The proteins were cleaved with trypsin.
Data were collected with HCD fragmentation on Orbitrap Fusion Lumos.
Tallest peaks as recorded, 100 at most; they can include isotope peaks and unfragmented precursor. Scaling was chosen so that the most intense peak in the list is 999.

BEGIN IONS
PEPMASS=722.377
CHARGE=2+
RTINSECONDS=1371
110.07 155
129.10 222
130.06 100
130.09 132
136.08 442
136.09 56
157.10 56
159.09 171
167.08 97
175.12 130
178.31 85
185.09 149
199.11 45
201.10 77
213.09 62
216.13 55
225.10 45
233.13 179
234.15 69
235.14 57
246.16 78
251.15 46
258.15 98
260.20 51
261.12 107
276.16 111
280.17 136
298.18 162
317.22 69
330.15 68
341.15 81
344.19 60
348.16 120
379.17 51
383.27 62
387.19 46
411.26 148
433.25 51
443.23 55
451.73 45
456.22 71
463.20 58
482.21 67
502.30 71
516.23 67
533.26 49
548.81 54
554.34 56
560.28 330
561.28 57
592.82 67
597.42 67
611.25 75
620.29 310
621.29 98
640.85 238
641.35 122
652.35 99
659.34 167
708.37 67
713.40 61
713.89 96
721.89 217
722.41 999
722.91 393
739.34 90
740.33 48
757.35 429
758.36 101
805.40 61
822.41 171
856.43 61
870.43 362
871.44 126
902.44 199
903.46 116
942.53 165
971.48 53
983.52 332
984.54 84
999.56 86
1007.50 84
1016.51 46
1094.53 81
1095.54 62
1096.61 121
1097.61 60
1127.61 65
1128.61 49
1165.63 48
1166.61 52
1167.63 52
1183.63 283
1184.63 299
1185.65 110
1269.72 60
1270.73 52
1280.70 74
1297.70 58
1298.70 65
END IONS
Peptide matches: {"YPSLLLHSQEEK": "99%"}
Modified residues: none
Molecular formula: C65H102N16O21
Intensity explained: 48%
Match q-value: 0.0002
Neutral mass: 1442.739 Da
Stretches of unproven order: Q9-E10, E11-K12
Assignments: 136.08 is Imm-Y, 757.35 is y6, 870.43 is y7, 983.52 is y8, 620.29 is y5, 1184.63 is y10 M+1, 1183.63 is y10, 640.85 is y11++, 129.10 is y1-H2O, 233.13 is a2, 298.18 is internal PSL, 110.07 is Imm-H, 185.09 is internal PS, 411.26 is internal PSLL, 280.17 is internal PSL-H2O, 130.09 is y1-NH3, 871.44 is y7 M+1, 641.35 is y11++ M+1, 1096.61 is y9, 348.16 is b3, 276.16 is y2, 261.12 is b2, 621.29 is y5 M+1, 258.15 is y2-H2O, 167.08 is internal PS-H2O, 739.34 is y6-H2O, 1280.70 is y11, 330.15 is b3-H2O, 516.23 is y4-NH3, 1097.61 is y9 M+1, 157.10 is internal PS-CO, 443.23 is b4-H2O, 548.81 is y9++, 1166.61 is y10-NH3, 379.17 is y6++, 533.26 is y4, 740.33 is y6-NH3, 1165.63 is y10-H2O, 251.15 is internal LH, 387.19 is y3-H2O, 225.10 is internal HS